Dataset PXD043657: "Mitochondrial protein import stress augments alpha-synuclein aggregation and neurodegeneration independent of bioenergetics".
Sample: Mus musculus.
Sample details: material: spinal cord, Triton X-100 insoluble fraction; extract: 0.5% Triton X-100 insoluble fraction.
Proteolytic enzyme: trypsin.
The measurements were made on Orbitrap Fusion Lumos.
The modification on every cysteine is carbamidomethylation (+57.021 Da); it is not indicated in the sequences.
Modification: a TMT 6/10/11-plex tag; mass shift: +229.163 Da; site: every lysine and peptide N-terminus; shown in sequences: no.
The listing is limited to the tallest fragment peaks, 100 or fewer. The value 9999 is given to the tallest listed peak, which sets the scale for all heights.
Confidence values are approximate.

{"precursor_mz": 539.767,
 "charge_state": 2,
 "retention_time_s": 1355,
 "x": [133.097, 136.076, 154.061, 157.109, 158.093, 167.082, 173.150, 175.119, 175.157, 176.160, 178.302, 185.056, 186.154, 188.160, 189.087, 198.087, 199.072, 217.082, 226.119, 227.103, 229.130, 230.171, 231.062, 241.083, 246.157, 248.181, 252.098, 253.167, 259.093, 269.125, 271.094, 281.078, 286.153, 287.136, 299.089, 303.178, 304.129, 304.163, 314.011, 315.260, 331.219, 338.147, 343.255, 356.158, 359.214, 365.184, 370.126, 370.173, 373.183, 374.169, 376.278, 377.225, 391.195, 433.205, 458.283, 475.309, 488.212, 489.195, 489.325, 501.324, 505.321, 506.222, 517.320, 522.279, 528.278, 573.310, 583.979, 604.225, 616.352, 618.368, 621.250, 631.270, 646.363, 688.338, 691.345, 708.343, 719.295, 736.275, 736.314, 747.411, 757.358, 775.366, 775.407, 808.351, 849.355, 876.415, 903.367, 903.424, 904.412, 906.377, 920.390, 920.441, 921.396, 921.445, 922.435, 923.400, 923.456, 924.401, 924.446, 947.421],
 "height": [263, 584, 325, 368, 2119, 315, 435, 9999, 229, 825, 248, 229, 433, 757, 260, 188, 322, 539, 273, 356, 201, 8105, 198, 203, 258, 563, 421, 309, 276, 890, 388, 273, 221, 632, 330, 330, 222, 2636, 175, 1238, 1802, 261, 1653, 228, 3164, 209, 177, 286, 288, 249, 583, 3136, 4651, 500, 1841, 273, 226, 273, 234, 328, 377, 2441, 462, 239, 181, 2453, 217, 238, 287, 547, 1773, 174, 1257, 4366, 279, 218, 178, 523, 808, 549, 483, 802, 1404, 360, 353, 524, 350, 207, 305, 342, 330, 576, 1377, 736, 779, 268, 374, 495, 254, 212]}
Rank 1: LDDDSER
Confidence in the match: almost certain
Mods: only the fixed ones | Theoretical neutral mass: 1077.5141 Da | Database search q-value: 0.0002 | Source protein: Cullin-associated NEDD8-dissociated protein 1 (Cand1, Q6ZQ38) | Position in protein: 41-47 | Neutral mass: 1077.519 Da | Residues the ladder does not order: none
Peaks accounted for: 157.109 = y1-H2O; 158.093 = y1-NH3; 175.119 = y1; 189.087 = int. SE-CO; 199.072 = int. SE-H2O; 217.082 = int. SE; 230.171 = whole tag; 231.062 = int. DD; 286.153 = y2-H2O; 287.136 = y2-NH3; 304.163 = y2; 315.260 = a1; 343.255 = b1; 373.183 = y3-H2O; 374.169 = y3-NH3; 391.195 = y3; 458.283 = b2; 488.212 = y4-H2O; 489.195 = y4-NH3; 506.222 = y4; 573.310 = b3; 604.225 = y5-NH3; 621.250 = y5; 688.338 = b4; 736.275 = y6; 757.358 = b5-H2O; 775.366 = b5; 876.415 = a6; 904.412 = b6
Looks chimeric with: ISSEEER, charge 2, m/z 539.78; its peaks: 433.205 = y3; 517.320 = b3; 646.363 = b4; 736.314 = y6; 775.407 = b5